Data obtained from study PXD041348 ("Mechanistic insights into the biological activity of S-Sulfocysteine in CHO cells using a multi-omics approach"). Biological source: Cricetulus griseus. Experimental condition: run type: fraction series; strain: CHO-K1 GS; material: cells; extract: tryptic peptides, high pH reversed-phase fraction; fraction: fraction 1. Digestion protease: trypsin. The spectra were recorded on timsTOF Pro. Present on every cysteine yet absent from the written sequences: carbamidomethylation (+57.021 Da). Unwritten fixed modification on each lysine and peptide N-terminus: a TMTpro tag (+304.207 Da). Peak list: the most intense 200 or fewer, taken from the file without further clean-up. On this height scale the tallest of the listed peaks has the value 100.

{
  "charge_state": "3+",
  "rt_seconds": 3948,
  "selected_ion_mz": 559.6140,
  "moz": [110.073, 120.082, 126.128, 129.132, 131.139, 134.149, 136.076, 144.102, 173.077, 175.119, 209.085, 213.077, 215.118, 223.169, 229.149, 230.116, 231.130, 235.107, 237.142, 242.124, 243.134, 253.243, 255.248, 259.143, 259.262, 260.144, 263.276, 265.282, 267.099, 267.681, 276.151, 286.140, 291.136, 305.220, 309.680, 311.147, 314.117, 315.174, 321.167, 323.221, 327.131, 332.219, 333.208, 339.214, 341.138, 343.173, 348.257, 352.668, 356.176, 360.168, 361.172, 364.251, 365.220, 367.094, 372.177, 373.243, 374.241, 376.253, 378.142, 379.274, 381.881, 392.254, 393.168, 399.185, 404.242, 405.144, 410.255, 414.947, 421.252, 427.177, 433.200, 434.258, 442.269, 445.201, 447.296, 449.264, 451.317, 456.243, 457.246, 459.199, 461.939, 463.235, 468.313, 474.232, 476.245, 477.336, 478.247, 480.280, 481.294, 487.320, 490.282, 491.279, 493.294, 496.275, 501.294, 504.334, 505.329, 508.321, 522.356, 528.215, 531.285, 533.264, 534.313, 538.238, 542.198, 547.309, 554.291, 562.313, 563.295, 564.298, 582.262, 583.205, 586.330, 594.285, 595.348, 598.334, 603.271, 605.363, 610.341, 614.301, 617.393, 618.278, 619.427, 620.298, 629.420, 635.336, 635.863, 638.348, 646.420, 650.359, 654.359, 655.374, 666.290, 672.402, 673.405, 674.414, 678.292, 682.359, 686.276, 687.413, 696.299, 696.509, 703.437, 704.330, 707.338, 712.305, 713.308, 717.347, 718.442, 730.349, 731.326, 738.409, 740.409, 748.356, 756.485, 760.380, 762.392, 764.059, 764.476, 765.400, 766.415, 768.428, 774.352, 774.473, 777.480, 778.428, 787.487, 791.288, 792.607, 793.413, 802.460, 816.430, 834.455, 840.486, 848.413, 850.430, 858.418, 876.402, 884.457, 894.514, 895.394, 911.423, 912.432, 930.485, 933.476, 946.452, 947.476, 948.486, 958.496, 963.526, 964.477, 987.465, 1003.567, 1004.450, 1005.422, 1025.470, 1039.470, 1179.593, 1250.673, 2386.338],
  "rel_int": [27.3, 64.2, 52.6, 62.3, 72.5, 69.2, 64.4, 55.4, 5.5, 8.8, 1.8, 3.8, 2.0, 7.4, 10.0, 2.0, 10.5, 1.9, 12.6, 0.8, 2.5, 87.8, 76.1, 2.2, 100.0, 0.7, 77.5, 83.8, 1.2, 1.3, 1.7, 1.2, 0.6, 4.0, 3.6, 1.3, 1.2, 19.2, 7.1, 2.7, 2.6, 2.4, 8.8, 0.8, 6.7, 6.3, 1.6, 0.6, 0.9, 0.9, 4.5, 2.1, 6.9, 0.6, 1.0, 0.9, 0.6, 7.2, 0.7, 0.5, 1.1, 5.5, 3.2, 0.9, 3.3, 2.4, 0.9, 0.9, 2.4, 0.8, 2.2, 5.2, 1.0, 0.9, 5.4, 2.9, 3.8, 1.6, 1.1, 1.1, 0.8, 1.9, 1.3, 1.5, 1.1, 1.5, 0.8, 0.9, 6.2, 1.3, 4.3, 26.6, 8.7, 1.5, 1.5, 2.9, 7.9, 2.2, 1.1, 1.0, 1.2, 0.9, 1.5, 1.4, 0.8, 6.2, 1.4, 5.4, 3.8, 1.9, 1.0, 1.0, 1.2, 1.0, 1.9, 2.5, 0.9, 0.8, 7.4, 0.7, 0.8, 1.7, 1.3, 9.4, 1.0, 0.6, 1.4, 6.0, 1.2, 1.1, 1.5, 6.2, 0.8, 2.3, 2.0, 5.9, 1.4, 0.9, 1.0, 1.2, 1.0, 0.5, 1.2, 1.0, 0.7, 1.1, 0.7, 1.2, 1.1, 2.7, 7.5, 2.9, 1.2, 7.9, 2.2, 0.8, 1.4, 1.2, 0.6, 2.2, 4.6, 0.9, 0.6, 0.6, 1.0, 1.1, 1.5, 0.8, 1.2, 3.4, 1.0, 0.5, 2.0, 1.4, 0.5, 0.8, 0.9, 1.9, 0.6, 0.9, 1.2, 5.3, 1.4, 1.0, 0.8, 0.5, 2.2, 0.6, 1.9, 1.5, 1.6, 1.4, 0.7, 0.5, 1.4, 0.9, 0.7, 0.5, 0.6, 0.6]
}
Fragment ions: 175.119 -> y1 +R, 620.298 -> y5, 748.356 -> y6 +Q, 911.423 -> y7 +Y, 1039.470 -> y8 +Q, 376.253 -> b1 +A, 491.279 -> b2 +D, 638.348 -> b3 +F, 766.415 -> b4 +Q, 259.143 -> y2-NH3, 474.232 -> y4-NH3, 603.271 -> y5-NH3, 730.349 -> y6-H2O, 731.326 -> y6-NH3, 348.257 -> a1, 738.409 -> a4, 120.082 -> Imm-F, 136.076 -> Imm-Y, 126.128 -> reporter, 129.132 -> reporter, 131.139 -> reporter, 134.149 -> reporter, 260.144 -> y2-NH3 iso1, 912.432 -> y7 iso1
Leading candidate: ADFQYQESQTR (0.98)
Molecular formula: C66[13C]7H110N18[15N]2O25
Calculated mass: 1675.8127 Da
Precursor mass error: +4.5 ppm
Explained intensity: 35%
Observed mass: 1675.820 Da